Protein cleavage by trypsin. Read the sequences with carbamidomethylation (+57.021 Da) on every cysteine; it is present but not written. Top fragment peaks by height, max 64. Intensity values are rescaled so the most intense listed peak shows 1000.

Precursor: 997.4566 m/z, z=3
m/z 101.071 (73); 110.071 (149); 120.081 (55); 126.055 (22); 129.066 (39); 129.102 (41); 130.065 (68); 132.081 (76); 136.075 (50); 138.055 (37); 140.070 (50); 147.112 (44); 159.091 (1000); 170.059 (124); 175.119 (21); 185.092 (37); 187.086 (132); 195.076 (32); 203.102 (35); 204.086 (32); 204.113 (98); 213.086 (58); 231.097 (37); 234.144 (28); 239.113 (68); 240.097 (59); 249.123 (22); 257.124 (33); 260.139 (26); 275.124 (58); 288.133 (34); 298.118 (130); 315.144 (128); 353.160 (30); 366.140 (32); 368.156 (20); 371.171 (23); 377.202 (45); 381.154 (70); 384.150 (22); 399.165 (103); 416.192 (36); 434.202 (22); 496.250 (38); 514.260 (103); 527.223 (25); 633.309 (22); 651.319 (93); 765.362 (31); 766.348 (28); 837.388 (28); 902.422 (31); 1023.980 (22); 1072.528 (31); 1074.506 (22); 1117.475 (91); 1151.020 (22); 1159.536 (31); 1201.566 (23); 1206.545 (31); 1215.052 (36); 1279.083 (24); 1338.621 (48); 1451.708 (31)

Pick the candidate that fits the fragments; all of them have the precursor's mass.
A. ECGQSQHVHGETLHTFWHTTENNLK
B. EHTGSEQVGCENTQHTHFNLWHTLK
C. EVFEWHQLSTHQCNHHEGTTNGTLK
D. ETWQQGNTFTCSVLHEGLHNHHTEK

Which one? D, ETWQQGNTFTCSVLHEGLHNHHTEK. A count of matched b and y ions gives 1 for A, 2 for B, 1 for C and 12 for D.

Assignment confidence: 0.99
Fragment ions: [(159.091, "W immonium"), (110.071, "H immonium"), (315.144, "int. WQ"), (399.165, "b3-18"), (514.260, "y4"), (651.319, "y5"), (101.071, "Q immonium"), (239.113, "int. HT"), (275.124, "int. HH"), (213.086, "b2-18"), (120.081, "F immonium"), (1338.621, "y11"), (377.202, "y3"), (147.112, "y1"), (129.102, "y1-18"), (496.250, "y4-18"), (231.097, "b2"), (416.192, "int. TWQ"), (1215.052, "y21-17(2+)"), (203.102, "a2"), (288.133, "int. TW"), (257.124, "int. QQ"), (1451.708, "y12"), (765.362, "y6"), (1072.528, "y9"), (1159.536, "y20(2+)"), (902.422, "y7"), (260.139, "int. TW-28"), (527.223, "b4-18"), (1279.083, "y22-17(2+)"), (1201.566, "y10"), (249.123, "y4-17(2+)"), (1151.020, "y20-17(2+)"), (633.309, "y5-18"), (368.156, "int. HTE")]